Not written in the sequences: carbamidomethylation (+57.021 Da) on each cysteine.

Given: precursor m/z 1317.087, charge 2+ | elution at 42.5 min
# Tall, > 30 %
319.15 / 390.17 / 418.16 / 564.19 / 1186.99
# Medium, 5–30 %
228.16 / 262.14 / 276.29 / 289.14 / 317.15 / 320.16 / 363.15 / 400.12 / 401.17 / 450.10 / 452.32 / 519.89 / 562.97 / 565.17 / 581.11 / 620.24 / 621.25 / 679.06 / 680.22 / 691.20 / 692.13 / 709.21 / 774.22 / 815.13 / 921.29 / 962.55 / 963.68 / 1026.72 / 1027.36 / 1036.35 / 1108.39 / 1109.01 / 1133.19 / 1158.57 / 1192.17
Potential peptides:
#1 TCGVYGAFGYGYPYRLEDGGSSEK: secure, 99%
Modified residues: only the fixed ones | Molecular formula: C117H165N29O39S | Cleavages seen: 12 of 23 | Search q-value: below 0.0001 | Source protein: Fructosamine kinase FrlD (frlD, O32153) | Precursor neutral mass: 2632.159 Da | Residues whose order the peaks leave open: T1-C2, G6-A7, F8-G11, Y12-R15, L16-E17, E23-K24
Fragment matches: 564.19 -> y_6, 319.15 -> b_3, 1186.99 -> y_22^2, 418.16 -> b_4, 390.17 -> a_4, 262.14 -> b_2, 679.06 -> y_7, 1108.39 -> y_20^2, 565.17 -> y_6 iso1, 450.10 -> y_4, 620.24 -> b_6-18, 691.20 -> b_7-18, 680.22 -> y_7 iso1, 276.29 -> y_2, 400.12 -> b_4-18, 709.21 -> b_7, 363.15 -> y_3, 1133.19 -> b_11, 921.29 -> y_9, 581.11 -> b_5

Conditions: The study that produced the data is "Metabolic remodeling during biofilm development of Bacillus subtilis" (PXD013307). Sample source (organism): Bacillus subtilis subsp. subtilis NCIB 3610 = ATCC 6051 = DSM 10. Recorded for this sample: strain: NCIB 3610; material: pellicle biofilm cells; time: 28 h. Protein digestion was performed with trypsin. Tandem mass spectra were obtained by HCD. Low-resolution MS/MS; allow 0.5 m/z on fragment masses.